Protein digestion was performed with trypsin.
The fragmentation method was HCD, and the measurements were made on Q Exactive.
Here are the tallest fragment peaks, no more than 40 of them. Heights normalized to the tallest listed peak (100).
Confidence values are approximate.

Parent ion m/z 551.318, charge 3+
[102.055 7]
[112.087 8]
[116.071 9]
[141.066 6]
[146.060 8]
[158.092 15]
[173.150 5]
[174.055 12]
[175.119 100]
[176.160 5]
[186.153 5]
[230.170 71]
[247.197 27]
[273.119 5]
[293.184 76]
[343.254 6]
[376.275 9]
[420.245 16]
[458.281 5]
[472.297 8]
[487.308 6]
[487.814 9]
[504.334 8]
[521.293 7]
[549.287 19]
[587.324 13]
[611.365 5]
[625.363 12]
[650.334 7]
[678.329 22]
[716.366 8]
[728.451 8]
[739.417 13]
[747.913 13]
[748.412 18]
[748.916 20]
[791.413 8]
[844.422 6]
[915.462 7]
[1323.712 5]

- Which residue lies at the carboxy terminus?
  R (arginine).

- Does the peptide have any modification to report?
  Yes, specifically a TMT 6/10/11-plex tag on the N-terminus, oxidation to kynurenine on W1 and a TMT 6/10/11-plex tag on K6.

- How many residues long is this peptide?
  Length: 9 residues.

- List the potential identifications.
    [TMT6plex]-W[Trp->Kynurenin]EELTK[TMT6plex]LDR, probable

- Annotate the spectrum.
  175.119  y1
230.170  intact tag
678.329  b3
549.287  b2
420.245  b1
158.092  y1-NH3
739.417  b8^2
625.363  b6^2
487.814  y6^2
791.413  b4
112.087  imm(R-NH3)
521.293  a2
650.334  a3
102.055  imm(E)
273.119  y2-NH3

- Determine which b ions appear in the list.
  b1, b2, b3, b4, b6 and b8.

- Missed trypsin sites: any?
  Yes, 1; the enzyme did not cut after K6.

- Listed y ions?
  y1 and y6.